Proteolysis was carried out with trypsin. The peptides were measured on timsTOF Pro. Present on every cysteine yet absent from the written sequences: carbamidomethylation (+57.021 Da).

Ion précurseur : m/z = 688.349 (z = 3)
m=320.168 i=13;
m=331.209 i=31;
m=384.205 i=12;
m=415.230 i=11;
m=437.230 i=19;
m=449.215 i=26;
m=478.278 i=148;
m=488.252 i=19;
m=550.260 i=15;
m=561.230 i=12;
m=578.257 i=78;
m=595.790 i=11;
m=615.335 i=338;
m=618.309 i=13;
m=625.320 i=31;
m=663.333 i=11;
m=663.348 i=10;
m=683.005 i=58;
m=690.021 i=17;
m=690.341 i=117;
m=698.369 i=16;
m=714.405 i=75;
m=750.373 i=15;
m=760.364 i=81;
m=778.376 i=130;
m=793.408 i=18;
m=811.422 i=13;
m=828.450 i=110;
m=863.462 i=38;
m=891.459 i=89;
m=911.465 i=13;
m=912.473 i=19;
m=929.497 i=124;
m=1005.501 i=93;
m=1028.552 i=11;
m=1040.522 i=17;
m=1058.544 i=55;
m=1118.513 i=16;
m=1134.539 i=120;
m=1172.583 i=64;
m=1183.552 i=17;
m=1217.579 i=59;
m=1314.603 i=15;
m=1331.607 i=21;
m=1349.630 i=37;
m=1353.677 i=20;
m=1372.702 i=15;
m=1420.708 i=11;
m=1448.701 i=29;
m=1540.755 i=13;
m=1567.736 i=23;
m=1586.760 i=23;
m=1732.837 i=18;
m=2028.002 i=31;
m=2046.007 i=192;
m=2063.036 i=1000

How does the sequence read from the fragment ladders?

The precursor at m/z 688.349 with charge 3+ has a neutral mass of 2062.025 Da.

y ions: C-terminus first, starting mass water plus a proton (19.018):
y 331.209: +312.191 = maybe R + R
y 478.278: +147.069 = F
y 615.335: +137.057 = H
y 714.405: +99.070 = V
y 828.450: +114.045 = N
y 929.497: +101.047 = T
y 1058.544: +129.047 = E
y 1172.583: +114.039 = N
y 1372.702: +200.119 = perhaps L/I + S, or T + V (order unknown)
Beyond the last y ion, up to the whole peptide (MH+): 690.33 = a gap, not read here

The b ladder begins at 1.007 (a proton) and is read from the N-terminus:
b2 320.168: +319.161 = perhaps R + Y (order unknown)
b3 449.215: +129.047 = E
b4 578.257: +129.042 = E
b6 778.376: +200.119 = perhaps L/I + S, or T + V (order unknown)
b7 891.459: +113.083 = L/I
b8 1005.501: +114.042 = N
b9 1134.539: +129.038 = E
b11 1349.630: +215.091 = perhaps N + T, or Q + S (order unknown)
b12 1448.701: +99.071 = V
b14 1732.837: +284.136 = perhaps F + H (order unknown)
Spacing between the final b ion and MH+ minus water: 312.18 = maybe R + R

Across the two ladders, b 578.257 to the complement of y 1372.702: 113.08 = L/I
Across the two ladders, b 778.376 to the complement of y 1372.702: 87.04 = S

These steps get as far as (319.161 Da)EELSLNETNVHF(312.191 Da), leaving the gaps open. L = Leu or Ile.

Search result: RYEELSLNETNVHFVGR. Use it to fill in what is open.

319.161 Da is RY, whose residues add up to 319.164.
312.191 Da is VGR, whose residues add up to 312.191.
Whole peptide: calculated 2062.023 Da, measured 2062.025.

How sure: 99%
Ions assigned: 320.168 [b2], 331.209 [y3], 384.205 [internal VHF], 437.230 [b7-H2O(2+)], 449.215 [b3], 478.278 [y4], 550.260 [a4], 561.230 [b4-NH3], 578.257 [b4], 615.335 [y5], 714.405 [y6], 760.364 [b6-H2O], 778.376 [b6], 811.422 [y7-NH3], 828.450 [y7], 863.462 [a7], 891.459 [b7], 912.473 [y8-NH3], 929.497 [y8], 1005.501 [b8], 1040.522 [y9-H2O], 1058.544 [y9], 1134.539 [b9], 1172.583 [y10], 1217.579 [b10-H2O], 1349.630 [b11], 1372.702 [y12], 1420.708 [a12], 1448.701 [b12], 1567.736 [b13-H2O], 1732.837 [b14], 2063.036 [precursor]